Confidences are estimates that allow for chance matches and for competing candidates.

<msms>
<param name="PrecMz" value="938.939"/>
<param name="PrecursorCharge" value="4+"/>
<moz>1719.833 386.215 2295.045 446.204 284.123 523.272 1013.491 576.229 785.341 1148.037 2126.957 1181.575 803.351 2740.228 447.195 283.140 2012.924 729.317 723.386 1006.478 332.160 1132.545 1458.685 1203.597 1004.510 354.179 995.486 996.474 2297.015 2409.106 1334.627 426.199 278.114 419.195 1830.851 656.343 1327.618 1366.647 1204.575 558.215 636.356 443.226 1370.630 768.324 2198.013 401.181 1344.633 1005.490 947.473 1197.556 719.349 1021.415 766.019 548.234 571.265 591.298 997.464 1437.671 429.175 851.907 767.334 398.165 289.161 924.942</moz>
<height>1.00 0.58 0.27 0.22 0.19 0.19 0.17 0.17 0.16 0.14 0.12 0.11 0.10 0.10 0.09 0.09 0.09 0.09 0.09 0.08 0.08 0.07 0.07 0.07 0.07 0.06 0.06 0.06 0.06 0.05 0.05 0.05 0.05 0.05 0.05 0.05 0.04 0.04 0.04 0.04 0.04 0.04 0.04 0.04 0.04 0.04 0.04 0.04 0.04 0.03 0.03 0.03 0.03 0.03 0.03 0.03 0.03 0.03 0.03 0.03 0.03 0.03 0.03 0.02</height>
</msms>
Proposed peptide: NLSGASGSEPLPAYNPADYEPGQAYAQGSHSLHPGGR
Confidence in the match: secure
Competing matches: none close
Formula: C162H238N48O56 | Calculated monoisotopic mass: 3751.7251 Da | Intensity explained: 85% | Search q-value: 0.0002 | Protein match: Senescence domain-containing protein (BJF96_g8566, A0A2J8DS38) | Residues: 165-201 | Order taken from the database: N1-A5, S6-E9, P10-L11, P12-A13, P21-Q23, S29-H30, G35-R37
Interpreted peaks: 278.114 int. YN | 283.140 int. NPA | 284.123 int. PAD | 289.161 y_3 | 332.160 int. PAY | 354.179 b_4-H2O | 386.215 y_4 | 398.165 int. NPAD | 426.199 b_5-NH3 | 443.226 b_5 | 446.204 int. PAYN | 523.272 y_5 | 576.229 int. PADYE | 636.356 y_6 | 656.343 int. PLPAYN | 719.349 y_14²⁺ | 723.386 y_7 | 785.341 b_9-H2O | 803.351 b_9 | 851.907 y_17-NH3²⁺ | 924.942 y_18²⁺ | 947.473 y_9 | 995.486 b_11-H2O | 996.474 b_11-NH3 | 997.464 y_19-H2O²⁺ | 1004.510 y_10 | 1006.478 y_19²⁺ | 1013.491 b_11 | 1132.545 y_11 | 1148.037 y_22²⁺ | 1181.575 b_13 | 1203.597 y_12 | 1327.618 b_14-NH3 | 1344.633 b_14 | 1366.647 y_13 | 1370.630 y_26²⁺ | 1437.671 y_14 | 1458.685 b_15 | 1719.833 y_17 | 1830.851 y_18-H2O | 2126.957 y_20 | 2198.013 y_21 | 2295.045 y_22 | 2409.106 y_23 | 2740.228 y_26

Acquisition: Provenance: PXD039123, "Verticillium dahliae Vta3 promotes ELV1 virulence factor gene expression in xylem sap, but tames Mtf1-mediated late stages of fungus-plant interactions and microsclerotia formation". The sample was obtained from Verticillium dahliae JR2. Sample details: strain: JR2; material: mycelium; medium: potato dextrose medium; time: 5 days growth; extract: GFP-Trap pull-down eluate. The digestion used trypsin. Measurements were performed with Q Exactive HF as the instrument. Note that fragments of known charge are reported as if singly charged.